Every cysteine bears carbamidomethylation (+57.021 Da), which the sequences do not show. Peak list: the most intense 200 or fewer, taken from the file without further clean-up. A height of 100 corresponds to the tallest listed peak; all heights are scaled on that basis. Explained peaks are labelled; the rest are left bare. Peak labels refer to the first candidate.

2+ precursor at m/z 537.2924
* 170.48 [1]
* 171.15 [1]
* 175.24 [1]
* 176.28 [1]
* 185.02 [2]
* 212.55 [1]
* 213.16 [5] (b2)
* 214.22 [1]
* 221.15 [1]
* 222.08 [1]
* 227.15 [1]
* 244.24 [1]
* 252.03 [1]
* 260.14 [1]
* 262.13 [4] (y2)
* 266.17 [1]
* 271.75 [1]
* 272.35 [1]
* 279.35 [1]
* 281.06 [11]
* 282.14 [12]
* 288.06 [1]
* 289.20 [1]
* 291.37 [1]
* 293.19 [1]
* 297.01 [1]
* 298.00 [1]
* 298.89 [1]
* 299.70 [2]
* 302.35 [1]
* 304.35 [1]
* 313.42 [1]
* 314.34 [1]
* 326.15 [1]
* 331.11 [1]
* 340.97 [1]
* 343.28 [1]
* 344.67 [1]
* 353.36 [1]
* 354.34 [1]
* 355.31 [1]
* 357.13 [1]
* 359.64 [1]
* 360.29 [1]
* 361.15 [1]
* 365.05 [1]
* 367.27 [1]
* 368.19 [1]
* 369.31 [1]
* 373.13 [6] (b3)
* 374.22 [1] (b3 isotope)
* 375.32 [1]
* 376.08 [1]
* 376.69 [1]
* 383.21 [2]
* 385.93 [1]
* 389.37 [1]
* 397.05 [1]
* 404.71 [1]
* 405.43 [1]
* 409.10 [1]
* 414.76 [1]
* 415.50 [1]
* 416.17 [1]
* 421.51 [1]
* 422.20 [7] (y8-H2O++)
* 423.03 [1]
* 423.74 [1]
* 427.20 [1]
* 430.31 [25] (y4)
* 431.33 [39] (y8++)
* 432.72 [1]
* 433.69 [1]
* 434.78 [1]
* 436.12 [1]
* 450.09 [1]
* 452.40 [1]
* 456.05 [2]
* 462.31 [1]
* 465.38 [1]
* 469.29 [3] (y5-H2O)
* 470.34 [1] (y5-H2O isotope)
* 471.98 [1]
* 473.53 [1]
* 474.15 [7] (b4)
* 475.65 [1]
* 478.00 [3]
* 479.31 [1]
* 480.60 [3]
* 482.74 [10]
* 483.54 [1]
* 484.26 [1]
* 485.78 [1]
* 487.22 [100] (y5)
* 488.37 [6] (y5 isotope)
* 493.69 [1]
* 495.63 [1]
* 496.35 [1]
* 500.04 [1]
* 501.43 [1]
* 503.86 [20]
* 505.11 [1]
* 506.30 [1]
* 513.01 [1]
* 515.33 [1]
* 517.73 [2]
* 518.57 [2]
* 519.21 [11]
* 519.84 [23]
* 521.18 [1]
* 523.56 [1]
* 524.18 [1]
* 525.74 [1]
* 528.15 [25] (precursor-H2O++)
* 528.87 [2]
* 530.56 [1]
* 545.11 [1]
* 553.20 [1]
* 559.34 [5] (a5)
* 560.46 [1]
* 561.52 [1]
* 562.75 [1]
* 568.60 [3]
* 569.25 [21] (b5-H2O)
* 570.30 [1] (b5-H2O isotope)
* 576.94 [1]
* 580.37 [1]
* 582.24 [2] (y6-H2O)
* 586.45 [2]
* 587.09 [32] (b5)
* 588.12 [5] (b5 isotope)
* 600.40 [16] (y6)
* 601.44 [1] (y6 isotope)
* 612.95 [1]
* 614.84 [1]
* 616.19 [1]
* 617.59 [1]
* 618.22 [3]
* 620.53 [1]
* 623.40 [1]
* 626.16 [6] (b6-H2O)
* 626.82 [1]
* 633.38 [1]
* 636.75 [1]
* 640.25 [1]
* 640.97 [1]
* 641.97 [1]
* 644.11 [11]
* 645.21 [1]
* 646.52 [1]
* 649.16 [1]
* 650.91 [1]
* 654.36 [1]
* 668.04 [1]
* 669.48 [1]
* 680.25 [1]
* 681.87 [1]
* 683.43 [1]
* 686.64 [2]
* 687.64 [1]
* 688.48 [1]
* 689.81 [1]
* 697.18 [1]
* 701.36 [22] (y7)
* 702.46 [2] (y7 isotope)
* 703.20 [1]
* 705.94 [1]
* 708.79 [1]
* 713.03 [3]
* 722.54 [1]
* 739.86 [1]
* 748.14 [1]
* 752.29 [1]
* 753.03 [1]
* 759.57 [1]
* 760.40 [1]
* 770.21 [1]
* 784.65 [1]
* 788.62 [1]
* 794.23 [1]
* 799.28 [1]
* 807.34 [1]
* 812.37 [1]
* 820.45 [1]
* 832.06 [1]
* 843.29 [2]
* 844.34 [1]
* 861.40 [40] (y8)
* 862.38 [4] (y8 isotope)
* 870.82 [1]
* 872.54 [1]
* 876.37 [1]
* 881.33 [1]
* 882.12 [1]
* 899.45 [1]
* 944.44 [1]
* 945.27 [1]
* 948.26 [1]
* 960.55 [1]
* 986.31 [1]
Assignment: LVCTLGPASR
How sure: uncertain
Competing matches: IVCTLGPASR (uncertain)

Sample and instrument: organism=Oryza sativa. enzyme=trypsin. Fragmentation by CID; spectra measured on LTQ Orbitrap. Expect fragment mass errors of up to 0.5 m/z.